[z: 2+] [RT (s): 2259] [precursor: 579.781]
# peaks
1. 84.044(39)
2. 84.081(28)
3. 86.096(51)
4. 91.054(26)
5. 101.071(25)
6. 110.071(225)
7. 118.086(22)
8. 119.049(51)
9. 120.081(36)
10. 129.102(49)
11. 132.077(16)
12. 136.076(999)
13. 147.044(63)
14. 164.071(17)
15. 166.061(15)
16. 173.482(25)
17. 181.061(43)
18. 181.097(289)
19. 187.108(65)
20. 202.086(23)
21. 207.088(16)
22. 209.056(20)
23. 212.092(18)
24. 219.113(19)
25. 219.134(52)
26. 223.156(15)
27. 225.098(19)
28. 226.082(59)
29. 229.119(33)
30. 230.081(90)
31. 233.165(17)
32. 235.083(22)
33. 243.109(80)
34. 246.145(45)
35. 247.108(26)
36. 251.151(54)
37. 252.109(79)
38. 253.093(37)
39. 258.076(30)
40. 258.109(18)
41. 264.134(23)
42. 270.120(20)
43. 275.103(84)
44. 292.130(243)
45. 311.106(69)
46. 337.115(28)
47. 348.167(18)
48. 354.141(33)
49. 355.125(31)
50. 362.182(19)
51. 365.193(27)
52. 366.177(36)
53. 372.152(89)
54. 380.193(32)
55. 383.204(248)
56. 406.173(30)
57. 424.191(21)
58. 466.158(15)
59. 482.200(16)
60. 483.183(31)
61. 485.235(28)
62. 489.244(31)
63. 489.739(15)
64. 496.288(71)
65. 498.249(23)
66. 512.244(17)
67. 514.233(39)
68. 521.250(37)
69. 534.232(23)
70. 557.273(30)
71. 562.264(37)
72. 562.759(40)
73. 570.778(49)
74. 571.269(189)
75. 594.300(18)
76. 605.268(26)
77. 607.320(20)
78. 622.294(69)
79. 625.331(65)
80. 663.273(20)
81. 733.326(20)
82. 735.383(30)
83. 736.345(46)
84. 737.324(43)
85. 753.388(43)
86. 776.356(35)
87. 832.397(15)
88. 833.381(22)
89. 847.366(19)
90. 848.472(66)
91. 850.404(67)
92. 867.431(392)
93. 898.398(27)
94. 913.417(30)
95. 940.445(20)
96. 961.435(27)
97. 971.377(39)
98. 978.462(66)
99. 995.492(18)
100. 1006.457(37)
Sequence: YQNQEIHNL
P(correct): 0.99
Mods: none
Monoisotopic mass: 1157.5465 Da
Intensity explained: 64%
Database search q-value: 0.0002
Species: Homo sapiens
Measured neutral mass: 1157.547 Da
Stretches of unproven order: none
Annotation: 84.044 is immonium E-H2O, 86.096 is immonium L/I, 101.071 is immonium Q, 110.071 is immonium H, 136.076 is immonium Y, 223.156 is IH-CO internal, 229.119 is y2-NH3, 243.109 is QN internal, 246.145 is y2, 251.151 is IH internal, 252.109 is HN internal, 258.109 is QE internal, 264.134 is a2, 275.103 is b2-NH3, 292.130 is b2, 354.141 is NQE-H2O internal, 362.182 is EIH-H2O internal, 365.193 is y3-H2O, 366.177 is y3-NH3, 372.152 is NQE internal, 380.193 is EIH internal, 383.204 is y3, 406.173 is b3, 485.235 is NQEI internal, 489.244 is y8-H2O++, 489.739 is y8-NH3++, 496.288 is y4, 498.249 is y8++, 514.233 is b8++, 534.232 is b4, 570.778 is precursor-H2O++, 571.269 is precursor-NH3++, 607.320 is y5-H2O, 625.331 is y5, 663.273 is b5, 735.383 is y6-H2O, 753.388 is y6, 776.356 is b6, 850.404 is y7-NH3, 867.431 is y7, 913.417 is b7, 978.462 is y8-NH3, 995.492 is y8

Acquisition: Sampled organism(s): Homo sapiens. The study characterises the HLA class I immunopeptidome of an Ewing sarcoma cell line expressing HLA-A*02:01 to find presented epitopes of the tumour-associated antigen LOXHD1. Cells were analysed before and after interferon gamma exposure, and the eluted peptides were fractionated into pools before LC-MS. Recorded for this sample: run type: fraction series; strain: SK-N-MC expressing HLA-A*02:01; material: cells; health: Ewing sarcoma; treatment: interferon gamma; dose: 100 IU/mL; time: 24 h; extract: HLA class I peptides (bb7.2 immunoprecipitation); fraction: 4. No protease digestion was performed before the peptides were measured. Fragmentation by HCD; spectra measured on Orbitrap Fusion.